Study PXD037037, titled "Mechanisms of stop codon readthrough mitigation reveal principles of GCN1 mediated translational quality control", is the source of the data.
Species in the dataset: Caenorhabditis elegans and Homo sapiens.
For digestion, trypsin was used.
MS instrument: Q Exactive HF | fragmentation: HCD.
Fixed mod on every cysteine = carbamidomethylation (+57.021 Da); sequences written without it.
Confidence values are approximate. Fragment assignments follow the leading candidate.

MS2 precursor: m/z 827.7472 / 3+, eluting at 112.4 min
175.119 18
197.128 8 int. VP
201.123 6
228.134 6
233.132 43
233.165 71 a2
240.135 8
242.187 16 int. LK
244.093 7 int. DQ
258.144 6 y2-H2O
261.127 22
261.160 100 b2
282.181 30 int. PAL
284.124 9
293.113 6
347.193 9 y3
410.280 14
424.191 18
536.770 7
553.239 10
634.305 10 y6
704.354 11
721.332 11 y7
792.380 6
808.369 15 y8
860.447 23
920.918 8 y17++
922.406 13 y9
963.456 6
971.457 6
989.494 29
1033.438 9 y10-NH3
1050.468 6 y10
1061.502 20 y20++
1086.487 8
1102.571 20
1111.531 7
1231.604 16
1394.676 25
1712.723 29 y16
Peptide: IFVPALKPTSDFDQNSSGTEAEK (prob. 0.90)
Modified residues: none | Chemical formula: C109H169N27O39 | Mass error: +5.1 ppm | Intensity explained: 53% | Backbone bonds with an ion: 10 of 22 | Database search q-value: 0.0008